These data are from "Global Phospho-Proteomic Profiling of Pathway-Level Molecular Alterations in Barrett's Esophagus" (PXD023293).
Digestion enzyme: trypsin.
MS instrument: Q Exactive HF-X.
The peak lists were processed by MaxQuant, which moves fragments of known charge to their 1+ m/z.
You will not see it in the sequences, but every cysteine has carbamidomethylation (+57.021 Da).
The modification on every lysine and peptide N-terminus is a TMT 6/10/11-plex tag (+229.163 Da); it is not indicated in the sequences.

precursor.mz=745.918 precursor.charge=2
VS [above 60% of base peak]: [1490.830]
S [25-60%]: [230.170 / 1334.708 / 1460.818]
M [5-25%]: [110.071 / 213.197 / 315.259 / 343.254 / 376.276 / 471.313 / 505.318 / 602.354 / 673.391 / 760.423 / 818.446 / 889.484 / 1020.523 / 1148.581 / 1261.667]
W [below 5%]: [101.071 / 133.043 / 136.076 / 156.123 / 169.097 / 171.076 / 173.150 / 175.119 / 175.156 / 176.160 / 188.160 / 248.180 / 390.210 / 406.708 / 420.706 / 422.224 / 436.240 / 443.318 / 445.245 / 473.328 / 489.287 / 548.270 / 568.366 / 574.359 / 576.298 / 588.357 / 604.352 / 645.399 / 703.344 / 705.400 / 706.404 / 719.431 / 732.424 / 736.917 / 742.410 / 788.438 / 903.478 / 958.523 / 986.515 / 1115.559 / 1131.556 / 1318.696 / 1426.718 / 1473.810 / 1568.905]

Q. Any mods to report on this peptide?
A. The answer is no.

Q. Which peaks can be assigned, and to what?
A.
Q immonium	101.07
cleaved tag	230.17
a1	315.26
b1	343.25
y1	376.28
y6-18^2	436.24
a2	443.32
y6^2	445.25
b2	471.31
y2	505.32
a3	574.36
b3	602.35
a4	645.40
b4	673.39
a5	732.42
prec-18^2	736.92
b5-18	742.41
b5	760.42
y5	818.45
y6	889.48
a7	958.52
b7	986.52
y7	1020.52
b8	1115.56
y8-17	1131.56
y8	1148.58
prec	1490.83

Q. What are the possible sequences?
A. LQMASPEEK
ID confidence: 99%